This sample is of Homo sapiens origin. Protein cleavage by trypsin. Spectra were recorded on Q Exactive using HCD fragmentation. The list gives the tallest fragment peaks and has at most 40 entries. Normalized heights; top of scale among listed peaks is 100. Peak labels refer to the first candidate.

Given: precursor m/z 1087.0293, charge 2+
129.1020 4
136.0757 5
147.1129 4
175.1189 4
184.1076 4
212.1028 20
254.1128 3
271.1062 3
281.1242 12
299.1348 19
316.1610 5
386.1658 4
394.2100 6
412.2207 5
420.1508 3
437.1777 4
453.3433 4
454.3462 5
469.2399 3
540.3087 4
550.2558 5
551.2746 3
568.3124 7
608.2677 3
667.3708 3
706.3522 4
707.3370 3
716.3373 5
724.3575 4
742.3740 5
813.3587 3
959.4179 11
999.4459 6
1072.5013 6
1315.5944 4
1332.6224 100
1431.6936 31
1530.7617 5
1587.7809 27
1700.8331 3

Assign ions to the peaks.
175.1189: y1 +R
716.3373: y5
959.4179: y8 +GGE
1072.5013: y9 +L
1332.6224: y11 +PY
1431.6936: y12 +V
1530.7617: y13 +V
1587.7809: y14 +G
386.1658: b4
742.3740: b8
1315.5944: y11-NH3
707.3370: y12-H2O^2
254.1128: b3-H2O
724.3575: b8-H2O
184.1076: PN-CO internal
212.1028: PN internal
281.1242: SPN-H2O internal
299.1348: SPN internal
412.2207: PNSL internal
469.2399: PNSLG internal
568.3124: PNSLGV internal
136.0757: immonium Y

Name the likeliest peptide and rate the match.
SSPNSLGVVPYLGGEQSYYR 0.99

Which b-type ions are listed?
b4 and b8.